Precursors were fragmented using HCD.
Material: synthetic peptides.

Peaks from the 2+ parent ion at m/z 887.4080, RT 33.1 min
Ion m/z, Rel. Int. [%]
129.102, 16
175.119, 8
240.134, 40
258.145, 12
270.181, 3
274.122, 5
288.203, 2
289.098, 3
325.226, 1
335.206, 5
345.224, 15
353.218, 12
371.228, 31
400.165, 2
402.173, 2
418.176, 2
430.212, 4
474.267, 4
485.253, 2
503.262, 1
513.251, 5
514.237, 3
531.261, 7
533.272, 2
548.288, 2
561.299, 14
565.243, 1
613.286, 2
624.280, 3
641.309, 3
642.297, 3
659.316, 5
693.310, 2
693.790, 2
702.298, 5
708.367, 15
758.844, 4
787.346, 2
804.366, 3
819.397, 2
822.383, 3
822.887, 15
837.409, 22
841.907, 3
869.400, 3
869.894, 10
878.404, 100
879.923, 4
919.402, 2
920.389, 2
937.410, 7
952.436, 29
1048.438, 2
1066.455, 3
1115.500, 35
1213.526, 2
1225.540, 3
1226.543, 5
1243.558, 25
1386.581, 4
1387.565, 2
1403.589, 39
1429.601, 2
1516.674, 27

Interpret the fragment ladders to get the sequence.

The neutral mass calculated from the precursor m/z 887.4080 and charge 2+ is 1772.801 Da.

y-ion ladder, read starting at the C-terminus, from H2O plus a proton (19.018):
y1 175.119: +156.101 = R
y2 288.203: +113.084 = L/I
y3 345.224: +57.021 = G
y4 474.267: +129.043 = E
y5 561.299: +87.032 = S
y6 708.367: +147.068 = F
y7 837.409: +129.042 = E
y8 952.436: +115.027 = D
y9 1115.500: +163.064 = Y
y10 1243.558: +128.058 = Q
y11 1403.589: +160.031 = C(+57.02)
y12 1516.674: +113.085 = L/I
From the final y ion to the whole peptide (MH+): 257.13 = possibly A + W, or E + K, or R + T

In the b series, reading runs from the N-terminus and begins at a proton (1.007):
b2 258.145: +257.138 = possibly E + K, or R + T
b3 371.228: +113.083 = L/I
b4 531.261: +160.033 = C(+57.02)
b5 659.316: +128.055 = Q
b6 822.383: +163.067 = Y
b7 937.410: +115.027 = D
b8 1066.455: +129.045 = E
b9 1213.526: +147.071 = F
b11 1429.601: +216.075 = possibly D + T, or E + S
Last b ion to whole peptide (MH+, less water): 326.20 = unidentified residues

So far the sequence reads <257.138>LC(cam)QYDEFSEGLR, with masses in place of the unread parts. Each L may be isoleucine.

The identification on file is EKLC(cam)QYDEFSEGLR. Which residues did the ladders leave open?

257.138: EK, 257.138 by calculation
Its calculated mass is 1772.804 Da, and the precursor gives 1772.801.

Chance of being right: 99%
Peak labels: 175.119 = y1 | 240.134 = b2-H2O | 258.145 = b2 | 274.122 = internal LC(cam) | 288.203 = y2 | 289.098 = internal C(cam)Q | 345.224 = y3 | 353.218 = b3-H2O | 371.228 = b3 | 474.267 = y4 | 503.262 = a4 | 513.251 = b4-H2O | 514.237 = b4-NH3 | 531.261 = b4 | 561.299 = y5 | 565.243 = internal LC(cam)QY | 641.309 = b5-H2O | 642.297 = b5-NH3 | 659.316 = b5 | 693.790 = y11-NH3++ | 702.298 = y11++ | 708.367 = y6 | 758.844 = y12++ | 804.366 = b6-H2O | 819.397 = y7-H2O | 822.383 = b6 | 822.887 = y13++ | 837.409 = y7 | 878.404 = parent-H2O++ | 919.402 = b7-H2O | 920.389 = b7-NH3 | 937.410 = b7 | 952.436 = y8 | 1048.438 = b8-H2O | 1066.455 = b8 | 1115.500 = y9 | 1213.526 = b9 | 1225.540 = y10-H2O | 1226.543 = y10-NH3 | 1243.558 = y10 | 1403.589 = y11 | 1429.601 = b11 | 1516.674 = y12